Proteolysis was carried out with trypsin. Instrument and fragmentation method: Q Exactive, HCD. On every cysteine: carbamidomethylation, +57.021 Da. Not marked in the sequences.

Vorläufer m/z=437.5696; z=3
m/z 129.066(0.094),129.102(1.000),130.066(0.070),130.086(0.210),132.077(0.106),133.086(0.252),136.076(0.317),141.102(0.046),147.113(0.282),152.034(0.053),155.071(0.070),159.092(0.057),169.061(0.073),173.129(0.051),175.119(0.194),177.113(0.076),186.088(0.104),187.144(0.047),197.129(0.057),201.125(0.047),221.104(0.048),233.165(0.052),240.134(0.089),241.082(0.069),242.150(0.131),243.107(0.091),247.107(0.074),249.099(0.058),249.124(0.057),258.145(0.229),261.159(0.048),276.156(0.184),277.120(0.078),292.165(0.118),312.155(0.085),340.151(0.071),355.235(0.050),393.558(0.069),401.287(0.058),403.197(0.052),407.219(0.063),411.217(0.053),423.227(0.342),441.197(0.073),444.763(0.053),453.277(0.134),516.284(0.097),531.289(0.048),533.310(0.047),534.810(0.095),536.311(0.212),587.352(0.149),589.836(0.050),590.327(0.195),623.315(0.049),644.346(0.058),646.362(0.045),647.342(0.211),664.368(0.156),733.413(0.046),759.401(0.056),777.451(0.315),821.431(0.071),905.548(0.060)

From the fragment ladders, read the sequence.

Converting the precursor at m/z 437.5696 (3+) to neutral mass gives 1309.687 Da.

Take water plus a proton (19.018) as the start and read the y series from the C-terminus:
y1 147.113: +128.095 = K
y2 276.156: +129.043 = E
y3 423.227: +147.071 = F
y4 536.311: +113.084 = L/I
y5 664.368: +128.057 = Q
y6 777.451: +113.083 = L/I
y7 905.548: +128.097 = K
End of the y ladder to MH+: 405.15 = a gap that this step does not resolve

Sequence with mass gaps: {405.15}KLQLFEK. L stands for leucine or isoleucine, which have the same mass.

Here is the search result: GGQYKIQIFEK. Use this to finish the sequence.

GGQY weighs 405.165, for the gap of 405.15.
Its calculated mass is 1309.703 Da, and the precursor gives 1309.687.

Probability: 99%
Fragment annotation: y1-H2O (129.102) | y1-NH3 (130.086) | Imm-Y (136.076) | y1 (147.113) | GQ internal (186.088) | IF-CO internal (233.165) | IQ internal (242.150) | b3 (243.107) | FE-CO internal (249.124) | y2-H2O (258.145) | IF internal (261.159) | y2 (276.156) | FE internal (277.120) | YK internal (292.165) | IQI internal (355.235) | y3 (423.227) | y7-NH3++ (444.763) | y7++ (453.277) | QYKI internal (533.310) | y8++ (534.810) | y4 (536.311) | y9-H2O++ (589.836) | y9-NH3++ (590.327) | y5-H2O (646.362) | y5 (664.368) | y6 (777.451) | y7 (905.548)